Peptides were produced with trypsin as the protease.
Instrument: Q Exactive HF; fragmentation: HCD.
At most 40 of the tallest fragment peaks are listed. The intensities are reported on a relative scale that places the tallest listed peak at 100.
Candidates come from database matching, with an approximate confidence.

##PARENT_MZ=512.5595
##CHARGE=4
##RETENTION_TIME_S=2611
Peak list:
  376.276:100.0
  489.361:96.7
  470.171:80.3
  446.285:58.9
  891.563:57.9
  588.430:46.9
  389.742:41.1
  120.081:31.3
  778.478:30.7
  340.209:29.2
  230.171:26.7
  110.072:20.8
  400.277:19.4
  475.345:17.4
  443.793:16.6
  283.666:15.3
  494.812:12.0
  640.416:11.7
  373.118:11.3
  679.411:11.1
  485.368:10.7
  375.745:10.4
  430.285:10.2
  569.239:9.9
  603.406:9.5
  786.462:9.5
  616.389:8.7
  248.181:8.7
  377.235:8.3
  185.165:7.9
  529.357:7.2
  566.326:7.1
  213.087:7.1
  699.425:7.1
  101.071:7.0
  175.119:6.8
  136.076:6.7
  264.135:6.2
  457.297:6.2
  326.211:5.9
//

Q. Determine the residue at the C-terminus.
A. It is lysine (K).

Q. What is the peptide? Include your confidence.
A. (tmt)-AHQLVLPPC(cam)DVVIK(tmt)
Reliability: 0.99

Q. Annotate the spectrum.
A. 101.071 immonium Q; 110.072 immonium H; 230.171 cleaved tag; 283.666 b3^2; 340.209 b4^2; 373.118 PC(cam)D internal; 376.276 y1; 389.742 b5^2; 446.285 b6^2; 470.171 PPC(cam)D internal; 489.361 y2; 494.812 b7^2; 566.326 b3; 569.239 PPC(cam)DV internal; 588.430 y3; 679.411 b4; 778.478 b5; 891.563 b6

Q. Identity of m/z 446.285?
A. What appears at m/z 446.285 is b6^2, namely the first 6 residues (AHQLVL), charge 2+.

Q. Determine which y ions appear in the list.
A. y1, y2 and y3.

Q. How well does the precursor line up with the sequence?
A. Using the theoretical m/z of 512.5589, one obtains an error of +1.1 ppm.